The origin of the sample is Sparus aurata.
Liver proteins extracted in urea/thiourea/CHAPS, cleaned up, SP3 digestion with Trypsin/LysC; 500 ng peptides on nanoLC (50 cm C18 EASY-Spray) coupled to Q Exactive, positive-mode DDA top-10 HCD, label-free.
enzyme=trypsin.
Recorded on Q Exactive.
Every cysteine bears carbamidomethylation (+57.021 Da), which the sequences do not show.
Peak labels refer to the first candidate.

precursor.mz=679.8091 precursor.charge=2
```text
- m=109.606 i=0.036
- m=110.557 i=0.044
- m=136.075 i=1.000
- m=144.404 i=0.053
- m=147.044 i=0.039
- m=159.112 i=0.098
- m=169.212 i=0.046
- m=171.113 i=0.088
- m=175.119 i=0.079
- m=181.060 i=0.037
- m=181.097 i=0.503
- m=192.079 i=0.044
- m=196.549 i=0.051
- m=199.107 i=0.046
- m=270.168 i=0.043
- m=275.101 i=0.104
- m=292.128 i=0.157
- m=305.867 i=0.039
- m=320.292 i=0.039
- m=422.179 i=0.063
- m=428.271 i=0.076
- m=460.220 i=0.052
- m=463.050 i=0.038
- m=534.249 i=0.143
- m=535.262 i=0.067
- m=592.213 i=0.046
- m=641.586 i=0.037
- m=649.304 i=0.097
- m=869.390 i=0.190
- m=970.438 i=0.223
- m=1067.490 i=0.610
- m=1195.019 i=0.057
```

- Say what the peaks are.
  175.119 = y1 +R, 422.179 = y3 +CS, 535.262 = y4 +L, 649.304 = y5 +N, 869.390 = y7 +GY, 970.438 = y8 +T, 1067.490 = y9 +P, 534.249 = y9^2, 292.128 = b2 +YQ, 275.101 = b2-NH3, 171.113 = int(PT-CO), 181.097 = int(PT-H2O), 199.107 = int(PT), 136.075 = Y immonium

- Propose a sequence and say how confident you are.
  YQPTGYNLCSR - almost certain, 99%